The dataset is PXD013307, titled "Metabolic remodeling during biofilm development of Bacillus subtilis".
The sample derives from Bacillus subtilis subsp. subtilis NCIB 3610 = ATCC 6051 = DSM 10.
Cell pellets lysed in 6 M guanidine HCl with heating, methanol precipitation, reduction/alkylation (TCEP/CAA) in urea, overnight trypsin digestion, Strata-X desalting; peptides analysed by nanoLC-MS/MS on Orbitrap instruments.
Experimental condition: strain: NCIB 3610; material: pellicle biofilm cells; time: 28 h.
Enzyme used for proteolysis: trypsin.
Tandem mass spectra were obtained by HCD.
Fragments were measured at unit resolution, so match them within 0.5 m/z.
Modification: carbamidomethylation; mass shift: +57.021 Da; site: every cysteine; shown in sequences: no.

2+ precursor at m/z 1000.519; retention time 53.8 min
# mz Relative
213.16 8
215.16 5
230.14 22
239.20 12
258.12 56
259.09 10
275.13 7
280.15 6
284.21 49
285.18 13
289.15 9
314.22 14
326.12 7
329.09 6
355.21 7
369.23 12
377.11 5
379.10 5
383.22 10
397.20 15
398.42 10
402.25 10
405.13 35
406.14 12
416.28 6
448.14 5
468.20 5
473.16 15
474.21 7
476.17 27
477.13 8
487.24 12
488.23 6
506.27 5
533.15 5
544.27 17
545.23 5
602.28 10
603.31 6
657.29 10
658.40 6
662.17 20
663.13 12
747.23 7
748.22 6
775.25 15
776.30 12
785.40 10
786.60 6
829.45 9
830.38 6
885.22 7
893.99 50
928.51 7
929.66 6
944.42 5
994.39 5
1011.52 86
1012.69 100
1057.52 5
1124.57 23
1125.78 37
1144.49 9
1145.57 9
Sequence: ITPCFAGELPEQLAALNR
How sure: 0.99
Runners-up: n/a
Modifications: only the fixed ones; Formula: C88H142N24O27S; Bonds covered: 10 of 17; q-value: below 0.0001; From protein: Alpha-galactosidase (melA, O34645); Position in protein: 356-373; Species: Bacillus subtilis; Observed mass: 1999.023 Da; Stretches of unproven order: I1-T2, P3-G7, P10-E11, N17-R18
Marked peaks: 1011.52 (y9) | 284.21 (a3) | 1124.57 (y10) | 544.27 (y5) | 473.16 (y4) | 785.40 (y7) | 402.25 (y3) | 657.29 (y6) | 289.15 (y2) | 747.23 (b7) | 545.23 (y5 13C) | 506.27 (y9^2+) | 215.16 (b2) | 994.39 (y9-NH3)